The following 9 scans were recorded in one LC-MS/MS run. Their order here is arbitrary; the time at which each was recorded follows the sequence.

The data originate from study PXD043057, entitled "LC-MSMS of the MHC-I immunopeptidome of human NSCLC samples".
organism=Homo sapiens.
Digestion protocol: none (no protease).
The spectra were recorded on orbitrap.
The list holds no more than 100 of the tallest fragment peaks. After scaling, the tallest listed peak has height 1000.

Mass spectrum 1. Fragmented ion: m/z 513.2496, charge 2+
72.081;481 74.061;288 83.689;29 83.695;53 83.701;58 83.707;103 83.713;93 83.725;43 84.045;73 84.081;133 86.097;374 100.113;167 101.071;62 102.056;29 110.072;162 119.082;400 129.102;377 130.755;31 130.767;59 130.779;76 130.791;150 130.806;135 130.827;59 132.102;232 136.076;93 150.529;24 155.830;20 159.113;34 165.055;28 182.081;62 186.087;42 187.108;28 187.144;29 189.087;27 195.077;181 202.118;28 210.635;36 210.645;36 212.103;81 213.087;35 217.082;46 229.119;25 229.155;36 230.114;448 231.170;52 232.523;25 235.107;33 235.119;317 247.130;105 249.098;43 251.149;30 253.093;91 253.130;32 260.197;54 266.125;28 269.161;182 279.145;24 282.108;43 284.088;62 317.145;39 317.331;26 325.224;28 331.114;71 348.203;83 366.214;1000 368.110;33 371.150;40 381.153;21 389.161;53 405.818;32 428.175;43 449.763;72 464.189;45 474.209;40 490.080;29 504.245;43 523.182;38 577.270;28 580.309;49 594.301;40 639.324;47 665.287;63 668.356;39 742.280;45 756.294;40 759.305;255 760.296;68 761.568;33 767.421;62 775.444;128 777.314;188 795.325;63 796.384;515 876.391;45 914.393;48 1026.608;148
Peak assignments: 132.10: y1; 269.16: y2; 366.21: y3; 580.31: y5; 796.38: y7; 230.11: b2; 317.15: b3; 251.15: y2-H2O; 348.20: y3-H2O; 212.10: b2-H2O; 213.09: b2-NH3; 428.18: b4-H2O; 876.39: b8-H2O; 74.06: a1; 202.12: a2; 504.25: prec-H2O^2+; 189.09: internal SE-CO; 217.08: internal SE; 229.12: internal EV; 235.12: internal PH; 72.08: Imm-V; 84.05: Imm-E-H2O; 86.10: Imm-L/I; 101.07: Imm-Q; 102.06: Imm-E; 110.07: Imm-H
Proposed sequence: TQSEVDPHL, 99%
RT: 44.7 min

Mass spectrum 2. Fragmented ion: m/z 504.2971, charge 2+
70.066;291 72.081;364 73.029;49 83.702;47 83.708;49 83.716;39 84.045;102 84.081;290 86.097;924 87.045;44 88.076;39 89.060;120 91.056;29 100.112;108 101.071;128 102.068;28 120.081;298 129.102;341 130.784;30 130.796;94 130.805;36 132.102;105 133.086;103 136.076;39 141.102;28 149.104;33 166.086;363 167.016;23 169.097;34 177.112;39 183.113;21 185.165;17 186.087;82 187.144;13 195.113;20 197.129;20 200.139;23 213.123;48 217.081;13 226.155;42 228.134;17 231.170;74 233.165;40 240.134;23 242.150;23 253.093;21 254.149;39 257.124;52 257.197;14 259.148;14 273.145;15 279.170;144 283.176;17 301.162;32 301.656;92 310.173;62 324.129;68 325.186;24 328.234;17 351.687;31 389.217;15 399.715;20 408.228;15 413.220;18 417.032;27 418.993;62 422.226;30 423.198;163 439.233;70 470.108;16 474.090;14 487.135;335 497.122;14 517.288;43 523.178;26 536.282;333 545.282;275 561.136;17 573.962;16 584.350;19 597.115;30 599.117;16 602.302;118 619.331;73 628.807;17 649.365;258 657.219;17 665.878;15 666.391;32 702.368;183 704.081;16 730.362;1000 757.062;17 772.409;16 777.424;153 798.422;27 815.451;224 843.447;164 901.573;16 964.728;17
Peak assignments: 132.10: y1; 231.17: y2; 253.09: b2; 324.13: b3; 423.20: b4; 536.28: b5; 649.37: b6; 325.19: b6^2+; 777.42: b7; 389.22: b7^2+; 72.08: Imm-V; 84.05: Imm-Q-NH3; 86.10: Imm-L/I; 101.07: Imm-Q
Proposed sequence: DHAVLLQVI, 98%
Another precursor seems to contribute: RSGPFGQIF (2+), giving 166.09: y1; 279.17: y2; 301.16: b3; 545.28: b5; 602.30: b6; 730.36: b7; 843.45: b8
RT: 78.7 min

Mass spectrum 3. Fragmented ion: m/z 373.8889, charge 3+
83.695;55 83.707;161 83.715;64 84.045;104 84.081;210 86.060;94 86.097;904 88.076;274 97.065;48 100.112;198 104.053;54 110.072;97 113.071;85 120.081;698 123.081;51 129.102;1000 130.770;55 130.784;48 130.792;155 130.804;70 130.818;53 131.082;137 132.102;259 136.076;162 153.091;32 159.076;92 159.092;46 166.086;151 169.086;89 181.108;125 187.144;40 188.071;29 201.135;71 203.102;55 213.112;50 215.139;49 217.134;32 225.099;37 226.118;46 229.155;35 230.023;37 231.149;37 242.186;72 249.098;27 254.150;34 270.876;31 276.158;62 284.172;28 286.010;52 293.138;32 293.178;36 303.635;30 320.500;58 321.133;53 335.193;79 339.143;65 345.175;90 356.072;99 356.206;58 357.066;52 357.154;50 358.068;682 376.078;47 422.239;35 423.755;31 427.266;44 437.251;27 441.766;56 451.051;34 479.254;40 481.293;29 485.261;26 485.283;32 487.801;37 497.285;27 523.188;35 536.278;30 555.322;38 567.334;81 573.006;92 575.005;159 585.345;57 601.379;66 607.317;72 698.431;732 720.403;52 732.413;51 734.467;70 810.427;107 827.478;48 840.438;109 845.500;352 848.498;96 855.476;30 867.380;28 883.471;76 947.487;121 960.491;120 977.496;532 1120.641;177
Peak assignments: 166.09: y1; 422.24: y3; 536.28: y4; 607.32: y5; 720.40: y6; 848.50: y7; 481.29: y8^2+; 159.08: b2; 254.15: b3-H2O; 131.08: a2; 427.27: internal KIAN; 84.05: Imm-Q-NH3; 84.08: Imm-K-NH3; 86.10: Imm-L/I; 120.08: Imm-F
Proposed sequence: GTLKIANKQF, 99%
RT: 48.9 min

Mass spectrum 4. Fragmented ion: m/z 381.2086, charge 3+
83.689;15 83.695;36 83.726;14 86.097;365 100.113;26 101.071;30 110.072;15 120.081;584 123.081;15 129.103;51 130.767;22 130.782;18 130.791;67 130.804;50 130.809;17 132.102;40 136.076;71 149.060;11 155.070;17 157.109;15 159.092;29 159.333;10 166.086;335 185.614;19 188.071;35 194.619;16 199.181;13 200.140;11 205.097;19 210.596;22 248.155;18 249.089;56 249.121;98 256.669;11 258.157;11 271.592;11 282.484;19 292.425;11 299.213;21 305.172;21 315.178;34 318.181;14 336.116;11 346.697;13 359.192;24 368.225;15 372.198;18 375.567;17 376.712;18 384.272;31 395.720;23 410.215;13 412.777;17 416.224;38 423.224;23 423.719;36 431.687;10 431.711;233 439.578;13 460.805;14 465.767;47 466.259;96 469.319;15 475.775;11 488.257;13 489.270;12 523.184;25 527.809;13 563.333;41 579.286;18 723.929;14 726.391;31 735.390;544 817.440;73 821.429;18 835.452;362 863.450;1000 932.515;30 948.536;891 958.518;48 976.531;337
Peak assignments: 166.09: y1; 563.33: y4; 726.39: y5; 258.16: b2; 315.18: b3; 416.22: b4; 579.29: b5; 735.39: b6; 863.45: b7; 976.53: b8; 359.19: b6-H2O^2+; 423.22: b7-H2O^2+; 423.72: b7-NH3^2+; 958.52: b8-H2O; 835.45: a7; 948.54: a8; 86.10: Imm-L/I; 101.07: Imm-Q; 120.08: Imm-F; 136.08: Imm-Y
Proposed sequence: RTGTYRQLF, 99%
RT: 55.4 min

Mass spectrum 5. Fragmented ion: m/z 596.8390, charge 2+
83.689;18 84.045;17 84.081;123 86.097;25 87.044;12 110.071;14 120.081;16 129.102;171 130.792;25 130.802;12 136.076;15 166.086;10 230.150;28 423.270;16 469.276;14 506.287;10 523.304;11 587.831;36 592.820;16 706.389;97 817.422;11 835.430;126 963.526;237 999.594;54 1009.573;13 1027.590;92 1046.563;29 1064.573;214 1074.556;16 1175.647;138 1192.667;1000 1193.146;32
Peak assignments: 166.09: y1; 706.39: y6; 835.43: y7; 963.53: y8; 1064.57: y9; 230.15: b2; 1027.59: b9; 817.42: y7-H2O; 1046.56: y9-H2O; 469.28: b4-H2O; 1009.57: b9-H2O; 999.59: a9; 587.83: prec-H2O^2+; 1192.67: prec; 84.05: Imm-E-H2O; 84.08: Imm-K-NH3; 120.08: Imm-F
Proposed sequence: KTKEGVREVF, 99%
RT: 40.4 min

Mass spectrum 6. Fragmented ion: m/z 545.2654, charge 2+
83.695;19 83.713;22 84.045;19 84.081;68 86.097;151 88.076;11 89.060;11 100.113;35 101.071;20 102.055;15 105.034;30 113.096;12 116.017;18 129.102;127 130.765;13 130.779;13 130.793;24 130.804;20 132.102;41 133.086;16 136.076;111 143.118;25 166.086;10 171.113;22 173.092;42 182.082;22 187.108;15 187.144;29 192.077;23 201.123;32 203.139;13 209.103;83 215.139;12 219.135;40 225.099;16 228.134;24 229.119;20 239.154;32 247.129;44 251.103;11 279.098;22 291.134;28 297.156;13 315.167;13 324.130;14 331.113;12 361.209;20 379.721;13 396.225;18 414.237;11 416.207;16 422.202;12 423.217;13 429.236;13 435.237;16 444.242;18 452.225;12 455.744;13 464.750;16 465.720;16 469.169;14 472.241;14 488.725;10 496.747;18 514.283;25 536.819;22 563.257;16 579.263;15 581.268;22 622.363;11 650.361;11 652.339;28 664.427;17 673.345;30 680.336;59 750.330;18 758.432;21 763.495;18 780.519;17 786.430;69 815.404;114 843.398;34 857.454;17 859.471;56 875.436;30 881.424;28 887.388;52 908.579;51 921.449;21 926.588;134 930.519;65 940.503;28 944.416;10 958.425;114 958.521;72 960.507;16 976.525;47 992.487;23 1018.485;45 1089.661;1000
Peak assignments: 132.10: y1; 247.13: y2; 881.42: y7; 1018.49: y8; 209.10: b2; 324.13: b3; 452.23: b4; 581.27: b5; 291.13: b5^2+; 680.34: b6; 843.40: b7; 422.20: b7^2+; 958.43: b8; 229.12: y2-H2O; 563.26: b5-H2O; 652.34: a6; 815.40: a7; 472.24: internal DKEV; 84.05: Imm-E-H2O; 84.08: Imm-K-NH3; 86.10: Imm-L/I; 102.06: Imm-E; 136.08: Imm-Y
Proposed sequence: AHDKEVYDI, 99%
RT: 46.2 min

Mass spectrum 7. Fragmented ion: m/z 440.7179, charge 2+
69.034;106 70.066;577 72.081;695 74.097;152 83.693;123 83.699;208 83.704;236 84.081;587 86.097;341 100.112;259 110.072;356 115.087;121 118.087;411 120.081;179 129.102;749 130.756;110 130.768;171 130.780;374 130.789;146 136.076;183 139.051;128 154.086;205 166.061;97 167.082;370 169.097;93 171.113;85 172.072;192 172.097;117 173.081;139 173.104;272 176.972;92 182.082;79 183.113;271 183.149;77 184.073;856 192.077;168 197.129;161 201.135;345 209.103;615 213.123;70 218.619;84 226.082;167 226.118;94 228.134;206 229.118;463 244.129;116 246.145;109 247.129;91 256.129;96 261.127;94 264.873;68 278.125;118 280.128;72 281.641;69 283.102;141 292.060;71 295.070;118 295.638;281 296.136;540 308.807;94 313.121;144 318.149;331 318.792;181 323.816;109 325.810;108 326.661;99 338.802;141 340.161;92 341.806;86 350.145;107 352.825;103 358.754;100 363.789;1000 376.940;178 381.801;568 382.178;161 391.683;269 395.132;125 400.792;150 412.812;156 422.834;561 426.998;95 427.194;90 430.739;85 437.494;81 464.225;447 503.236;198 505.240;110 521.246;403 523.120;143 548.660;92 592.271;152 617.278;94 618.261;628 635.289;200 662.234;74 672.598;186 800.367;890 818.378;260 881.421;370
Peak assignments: 118.09: y1; 246.15: y2; 209.10: b2; 296.14: b3; 464.23: b5; 521.25: b6; 261.13: b6^2+; 635.29: b7; 318.15: b7^2+; 382.18: b8^2+; 228.13: y2-H2O; 229.12: y2-NH3; 278.13: b3-H2O; 503.24: b6-H2O; 617.28: b7-H2O; 618.26: b7-NH3; 226.12: internal PAG; 256.13: internal SPA; 340.16: internal PAGN; 70.07: Imm-P; 72.08: Imm-V; 110.07: Imm-H
Proposed sequence: AHSPAGNQV, 99%
RT: 21.4 min

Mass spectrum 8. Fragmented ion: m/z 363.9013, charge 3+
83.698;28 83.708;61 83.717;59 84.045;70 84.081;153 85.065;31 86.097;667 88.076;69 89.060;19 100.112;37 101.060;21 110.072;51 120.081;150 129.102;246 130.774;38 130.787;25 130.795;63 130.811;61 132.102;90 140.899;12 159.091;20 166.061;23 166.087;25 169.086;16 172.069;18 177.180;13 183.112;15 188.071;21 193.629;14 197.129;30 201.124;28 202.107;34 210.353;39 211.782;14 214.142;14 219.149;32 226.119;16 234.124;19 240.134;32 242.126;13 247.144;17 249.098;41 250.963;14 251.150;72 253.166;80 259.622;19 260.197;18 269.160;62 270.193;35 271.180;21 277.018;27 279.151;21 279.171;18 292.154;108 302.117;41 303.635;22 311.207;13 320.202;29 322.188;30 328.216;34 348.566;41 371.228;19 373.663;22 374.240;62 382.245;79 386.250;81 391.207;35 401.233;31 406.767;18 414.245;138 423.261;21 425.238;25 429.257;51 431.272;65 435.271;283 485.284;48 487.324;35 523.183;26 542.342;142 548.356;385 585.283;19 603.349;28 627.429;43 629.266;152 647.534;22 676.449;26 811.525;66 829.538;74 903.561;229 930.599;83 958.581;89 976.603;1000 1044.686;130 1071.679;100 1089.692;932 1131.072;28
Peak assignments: 132.10: y1; 279.17: y2; 435.27: y3; 548.36: y4; 676.45: y5; 382.25: y6^2+; 976.60: y8; 270.19: b2; 414.25: b4; 542.34: b5; 328.22: b6^2+; 811.53: b7; 253.17: b2-NH3; 386.25: a4; 1089.69: prec; 429.26: internal RGSK; 84.08: Imm-K-NH3; 86.10: Imm-L/I; 120.08: Imm-F
Proposed sequence: IRGSKIRFL, 99%
RT: 54.9 min

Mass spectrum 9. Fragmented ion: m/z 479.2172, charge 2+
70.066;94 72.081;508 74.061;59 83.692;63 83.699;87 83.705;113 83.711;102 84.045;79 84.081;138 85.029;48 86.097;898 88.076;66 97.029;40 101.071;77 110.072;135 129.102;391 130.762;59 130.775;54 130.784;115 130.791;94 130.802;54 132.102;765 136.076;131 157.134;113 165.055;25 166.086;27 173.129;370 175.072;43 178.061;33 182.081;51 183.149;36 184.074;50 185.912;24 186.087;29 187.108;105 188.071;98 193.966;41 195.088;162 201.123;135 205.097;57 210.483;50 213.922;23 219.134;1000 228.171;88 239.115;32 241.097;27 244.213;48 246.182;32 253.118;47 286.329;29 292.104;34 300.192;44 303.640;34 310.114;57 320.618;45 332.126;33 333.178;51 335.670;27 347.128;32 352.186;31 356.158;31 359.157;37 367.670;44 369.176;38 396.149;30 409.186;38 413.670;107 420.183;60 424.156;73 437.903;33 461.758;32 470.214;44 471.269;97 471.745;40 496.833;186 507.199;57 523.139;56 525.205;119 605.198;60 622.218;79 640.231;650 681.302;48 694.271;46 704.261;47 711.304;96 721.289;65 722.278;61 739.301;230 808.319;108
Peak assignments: 132.10: y1; 219.13: y2; 195.09: b2; 310.11: b3; 424.16: b4; 525.21: b5; 640.23: b6; 320.62: b6^2+; 739.30: b7; 413.67: b8^2+; 201.12: y2-H2O; 300.19: y3-H2O; 292.10: b3-H2O; 507.20: b5-H2O; 622.22: b6-H2O; 721.29: b7-H2O; 722.28: b7-NH3; 808.32: b8-H2O; 711.30: a7; 470.21: prec-H2O^2+; 187.11: internal VS; 72.08: Imm-V; 74.06: Imm-T; 86.10: Imm-L/I; 110.07: Imm-H
Proposed sequence: GHDNTDVSI, 99%
RT: 39.9 min